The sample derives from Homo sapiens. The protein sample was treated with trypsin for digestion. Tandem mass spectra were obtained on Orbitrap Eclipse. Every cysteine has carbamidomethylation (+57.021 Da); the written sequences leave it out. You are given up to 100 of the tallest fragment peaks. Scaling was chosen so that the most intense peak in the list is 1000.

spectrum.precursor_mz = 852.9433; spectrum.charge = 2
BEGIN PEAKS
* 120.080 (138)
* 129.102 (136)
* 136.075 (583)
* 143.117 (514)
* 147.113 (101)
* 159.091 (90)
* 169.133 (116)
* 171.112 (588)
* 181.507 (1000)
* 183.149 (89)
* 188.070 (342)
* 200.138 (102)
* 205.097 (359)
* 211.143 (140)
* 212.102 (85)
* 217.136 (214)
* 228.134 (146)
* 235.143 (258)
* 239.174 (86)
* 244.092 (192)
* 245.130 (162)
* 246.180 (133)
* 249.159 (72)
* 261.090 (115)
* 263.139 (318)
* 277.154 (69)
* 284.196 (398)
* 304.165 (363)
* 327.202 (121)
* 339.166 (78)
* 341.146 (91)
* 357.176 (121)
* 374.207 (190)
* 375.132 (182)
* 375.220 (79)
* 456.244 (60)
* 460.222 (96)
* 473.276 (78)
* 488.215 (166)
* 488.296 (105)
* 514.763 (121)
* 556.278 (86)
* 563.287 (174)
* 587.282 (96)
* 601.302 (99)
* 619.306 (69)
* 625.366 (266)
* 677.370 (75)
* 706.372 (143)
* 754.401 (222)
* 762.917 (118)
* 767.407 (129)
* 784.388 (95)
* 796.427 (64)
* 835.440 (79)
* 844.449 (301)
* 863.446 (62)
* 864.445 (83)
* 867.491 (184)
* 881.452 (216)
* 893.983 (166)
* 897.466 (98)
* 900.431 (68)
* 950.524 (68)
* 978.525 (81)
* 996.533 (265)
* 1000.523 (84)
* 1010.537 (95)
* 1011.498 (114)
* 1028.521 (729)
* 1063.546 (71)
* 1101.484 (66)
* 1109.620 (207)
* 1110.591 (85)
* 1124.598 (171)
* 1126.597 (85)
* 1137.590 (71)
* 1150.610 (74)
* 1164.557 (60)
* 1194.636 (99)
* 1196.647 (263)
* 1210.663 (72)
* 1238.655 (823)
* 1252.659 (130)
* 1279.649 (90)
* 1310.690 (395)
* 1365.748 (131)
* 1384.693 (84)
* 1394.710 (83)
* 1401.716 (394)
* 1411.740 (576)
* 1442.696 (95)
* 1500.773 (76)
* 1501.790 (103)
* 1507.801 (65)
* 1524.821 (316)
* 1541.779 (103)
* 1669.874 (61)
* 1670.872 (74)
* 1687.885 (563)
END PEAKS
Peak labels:
205.097 → y1
304.165 → y2
677.370 → y5
767.407 → b6
881.452 → b7
1028.521 → b8
514.763 → b8^2
563.287 → b9^2
1238.655 → b10
1401.716 → b11
1500.773 → b12
863.446 → b7-H2O
1011.498 → b8-NH3
1384.693 → b11-NH3
1000.523 → a8
1210.663 → a10
374.207 → internal PIY
473.276 → internal PIYV
120.080 → Imm-F
136.075 → Imm-Y
159.091 → Imm-W
1501.790 → b12 M+1
Top hit: KYSQFINFPIYVW [99%]
Modified residues: none
Calculated monoisotopic mass: 1703.8712 Da
Mass error: +0.5 ppm
Explained intensity: 28%
Bond coverage: 7 of 12
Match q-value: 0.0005
Source protein: Endoplasmin (HSP90B1, P14625)
Species: Homo sapiens
Precursor neutral mass: 1703.872 Da
Cleavage: one end was not made by the enzyme